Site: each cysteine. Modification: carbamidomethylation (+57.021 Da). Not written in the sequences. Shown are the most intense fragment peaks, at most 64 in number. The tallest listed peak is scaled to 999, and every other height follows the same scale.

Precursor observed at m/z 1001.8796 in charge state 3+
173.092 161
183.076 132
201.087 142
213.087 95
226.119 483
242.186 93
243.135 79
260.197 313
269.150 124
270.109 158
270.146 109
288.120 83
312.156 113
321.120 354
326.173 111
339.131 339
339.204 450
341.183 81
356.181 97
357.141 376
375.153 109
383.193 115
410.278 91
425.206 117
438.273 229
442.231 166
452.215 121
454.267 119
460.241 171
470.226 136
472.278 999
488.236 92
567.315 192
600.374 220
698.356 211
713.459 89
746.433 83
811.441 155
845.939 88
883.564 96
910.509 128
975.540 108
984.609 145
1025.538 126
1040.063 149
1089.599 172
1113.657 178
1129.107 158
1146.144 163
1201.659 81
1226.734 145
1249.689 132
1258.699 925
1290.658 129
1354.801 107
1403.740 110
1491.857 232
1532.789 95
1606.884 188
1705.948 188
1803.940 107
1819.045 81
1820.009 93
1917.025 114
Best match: EASSLPQLVEMIVDHQIETGLLKPDLK - high, 99%
PTMs: none
Calculated mass: 3002.5998 Da
Mass error: +5.7 ppm
Bonds covered: 21 of 26
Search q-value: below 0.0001
Taxon: Zalophus californianus
Neutral mass: 3002.617 Da
Residues the ladder does not order: E1-A2, P6-Q7, G20-L21, P24-D25, L26-K27
Assignments: {"a2": 173.092, "b2-H2O": 183.076, "b2": 201.087, "int. PD": 213.087, "int. PQ": 226.119, "y2-H2O": 242.186, "int. IE": 243.135, "y2": 260.197, "b3-H2O": 270.109, "b3": 288.120, "int. PDL": 326.173, "int. LPQ": 339.204, "int. KPD": 341.183, "b4-H2O": 357.141, "b4": 375.153, "int. PQLV": 438.273, "y4-H2O": 454.267, "a5": 460.241, "b5-H2O": 470.226, "y4": 472.278, "b5": 488.236, "int. PQLVE": 567.315, "y5": 600.374, "int. PQLVEM": 698.356, "y6": 713.459, "y13++": 746.433, "y8": 883.564, "y17++": 975.540, "y9": 984.609, "y18++": 1040.063, "y19++": 1089.599, "y10": 1113.657, "y20++": 1146.144, "y21-NH3++": 1201.659, "y11": 1226.734, "y22-H2O++": 1249.689, "y22++": 1258.699, "y12": 1354.801, "y13": 1491.857, "y14": 1606.884, "y15": 1705.948, "y16": 1819.045}

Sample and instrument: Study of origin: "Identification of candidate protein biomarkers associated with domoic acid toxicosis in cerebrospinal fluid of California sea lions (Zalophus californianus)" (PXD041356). Organism of origin: Zalophus californianus. The sample: material: cerebrospinal fluid; setting: stranded animals in rehabilitation, collected post-mortem. The proteins had been digested by trypsin. Acquisition instrument: Orbitrap Fusion Lumos.